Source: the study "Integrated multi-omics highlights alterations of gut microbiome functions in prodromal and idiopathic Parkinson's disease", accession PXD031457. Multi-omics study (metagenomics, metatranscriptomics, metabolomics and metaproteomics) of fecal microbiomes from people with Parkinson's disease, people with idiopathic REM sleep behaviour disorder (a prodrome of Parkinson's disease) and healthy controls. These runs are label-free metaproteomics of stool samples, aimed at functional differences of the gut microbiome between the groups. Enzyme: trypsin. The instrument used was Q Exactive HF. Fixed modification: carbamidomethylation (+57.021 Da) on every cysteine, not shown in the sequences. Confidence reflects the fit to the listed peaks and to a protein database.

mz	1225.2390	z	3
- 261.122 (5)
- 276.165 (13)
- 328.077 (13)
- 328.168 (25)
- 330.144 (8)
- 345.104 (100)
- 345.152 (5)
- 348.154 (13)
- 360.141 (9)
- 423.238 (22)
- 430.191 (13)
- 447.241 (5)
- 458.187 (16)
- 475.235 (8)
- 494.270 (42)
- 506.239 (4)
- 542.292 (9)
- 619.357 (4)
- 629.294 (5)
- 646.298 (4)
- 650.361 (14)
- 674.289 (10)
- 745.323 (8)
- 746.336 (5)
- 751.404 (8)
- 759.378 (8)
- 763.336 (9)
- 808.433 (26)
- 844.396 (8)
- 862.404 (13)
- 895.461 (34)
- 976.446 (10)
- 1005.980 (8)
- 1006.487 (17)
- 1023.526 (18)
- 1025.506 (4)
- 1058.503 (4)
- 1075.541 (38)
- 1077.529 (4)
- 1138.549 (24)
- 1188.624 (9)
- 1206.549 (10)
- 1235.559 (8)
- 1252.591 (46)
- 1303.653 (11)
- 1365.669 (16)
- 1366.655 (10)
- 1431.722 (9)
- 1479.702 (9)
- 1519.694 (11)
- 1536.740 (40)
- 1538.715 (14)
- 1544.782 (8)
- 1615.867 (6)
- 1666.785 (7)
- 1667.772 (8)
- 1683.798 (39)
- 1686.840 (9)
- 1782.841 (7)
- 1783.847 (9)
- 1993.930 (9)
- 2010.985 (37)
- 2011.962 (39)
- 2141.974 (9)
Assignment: DNDIPYSWGTAVNVMPMVFGNLNNESGTGVAFTR 99%
Mods: none; Elemental formula: C161H241N43O52S2; Mass error: -0.7 ppm; Explained intensity: 68%; Backbone bonds with an ion: 17 of 33
Fragment matches:
ion	m/z
internal-PY	261.122
y2	276.165
b3-NH3	328.077
internal-VMP	328.168
internal-PYS-H2O	330.144
b3	345.104
internal-WGT	345.152
internal-PYS	348.154
internal-MPM	360.141
y3	423.238
a4	430.191
b4	458.187
internal-PMVF	475.235
y4	494.270
internal-PMVFGN	646.298
y6	650.361
y7	751.404
y8	808.433
y9	895.461
y19²⁺	1005.980
y10-H2O	1006.487
y11	1138.549
y12-NH3	1235.559
y12	1252.591
y13	1365.669
y14	1479.702
y15-NH3	1519.694
y15	1536.740
y16-NH3	1666.785
y16	1683.798
y19-NH3	1993.930
y19	2010.985
y20	2141.974